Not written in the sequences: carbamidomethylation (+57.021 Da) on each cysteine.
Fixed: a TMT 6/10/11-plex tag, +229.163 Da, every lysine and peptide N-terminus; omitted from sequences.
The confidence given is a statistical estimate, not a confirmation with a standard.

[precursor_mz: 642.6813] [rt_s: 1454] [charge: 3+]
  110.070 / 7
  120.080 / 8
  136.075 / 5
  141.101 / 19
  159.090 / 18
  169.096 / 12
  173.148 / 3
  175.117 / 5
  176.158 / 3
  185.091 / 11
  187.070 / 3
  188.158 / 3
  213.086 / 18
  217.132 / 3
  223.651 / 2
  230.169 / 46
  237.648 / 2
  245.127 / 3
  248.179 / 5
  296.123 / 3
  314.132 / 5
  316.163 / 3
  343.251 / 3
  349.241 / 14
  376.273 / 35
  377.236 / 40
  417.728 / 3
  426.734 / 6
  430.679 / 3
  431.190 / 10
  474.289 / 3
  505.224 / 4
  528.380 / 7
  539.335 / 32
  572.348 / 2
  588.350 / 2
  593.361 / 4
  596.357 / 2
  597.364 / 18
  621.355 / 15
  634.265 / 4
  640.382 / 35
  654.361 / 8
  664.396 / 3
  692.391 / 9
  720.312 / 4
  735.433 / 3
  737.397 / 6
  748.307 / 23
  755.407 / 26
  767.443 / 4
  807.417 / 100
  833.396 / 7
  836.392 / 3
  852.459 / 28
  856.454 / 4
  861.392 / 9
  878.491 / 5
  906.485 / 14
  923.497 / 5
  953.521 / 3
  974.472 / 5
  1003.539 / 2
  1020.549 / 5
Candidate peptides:
1. FPFADVPAPDTYK, almost certain, 99%
Molecular formula: C87[13C]8H138N16[15N]2O24; Mass error: -6.2 ppm; Explained intensity: 76%; Cleavages seen: 12 of 12; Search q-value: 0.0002; Observed mass: 1925.022 Da
Marked peaks:
| m/z | ion |
|---|---|
| 120.080 | immonium F |
| 136.075 | immonium Y |
| 141.101 | int PA-CO |
| 169.096 | int PA |
| 185.091 | int PD-CO |
| 187.070 | int AD |
| 213.086 | int PD |
| 217.132 | int PF-CO |
| 230.169 | intact tag |
| 245.127 | int PF |
| 296.123 | int PDT-H2O |
| 314.132 | int PDT |
| 316.163 | int PFA |
| 349.241 | a1 |
| 376.273 | y1 |
| 377.236 | b1 |
| 417.728 | y5-H2O^2+ |
| 426.734 | y5^2+ |
| 431.190 | int PFAD |
| 474.289 | b2 |
| 539.335 | y2 |
| 593.361 | a3 |
| 621.355 | b3 |
| 640.382 | y3 |
| 664.396 | a4 |
| 692.391 | b4 |
| 737.397 | y4-H2O |
| 755.407 | y4 |
| 807.417 | b5 |
| 852.459 | y5 |
| 878.491 | a6 |
| 906.485 | b6 |
| 923.497 | y6 |
| 1003.539 | b7 |
| 1020.549 | y7 |

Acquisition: Proteins were subjected to digestion with trypsin. MS2 fragmentation method: HCD.